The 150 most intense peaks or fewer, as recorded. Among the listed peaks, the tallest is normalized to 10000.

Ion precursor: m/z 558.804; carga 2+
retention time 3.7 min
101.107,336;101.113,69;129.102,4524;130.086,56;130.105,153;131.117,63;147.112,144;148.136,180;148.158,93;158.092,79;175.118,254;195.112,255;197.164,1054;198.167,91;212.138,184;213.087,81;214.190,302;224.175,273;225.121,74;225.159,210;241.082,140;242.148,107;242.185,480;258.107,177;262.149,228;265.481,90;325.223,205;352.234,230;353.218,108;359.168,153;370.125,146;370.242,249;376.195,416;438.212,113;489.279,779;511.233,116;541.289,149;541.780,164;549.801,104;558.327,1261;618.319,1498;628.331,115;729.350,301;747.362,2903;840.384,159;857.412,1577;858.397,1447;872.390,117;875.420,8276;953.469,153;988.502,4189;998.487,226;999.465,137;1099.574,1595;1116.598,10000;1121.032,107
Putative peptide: KIQEELNSR 99%
Elemental formula: C46H81N15O17
Bonds covered: 8 of 8
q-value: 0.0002
Measured neutral mass: 1115.593 Da
Order taken from the database: none
Fragment assignments: 101.107 = a1 | 158.092 = y1-NH3 | 175.118 = y1 | 214.190 = a2 | 224.175 = b2-H2O | 225.159 = b2-NH3 | 242.148 = int(IQ) | 242.185 = b2 | 258.107 = int(QE) | 262.149 = y2 | 352.234 = b3-H2O | 353.218 = b3-NH3 | 359.168 = y3-NH3 | 370.242 = b3 | 376.195 = y3 | 438.212 = y7^2 | 489.279 = y4 | 549.801 = precursor-H2O^2 | 618.319 = y5 | 628.331 = b5 | 729.350 = y6-H2O | 747.362 = y6 | 857.412 = y7-H2O | 858.397 = y7-NH3 | 875.420 = y7 | 988.502 = y8 | 1116.598 = precursor

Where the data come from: Cleaved with trypsin. Data acquired on Orbitrap Fusion Lumos.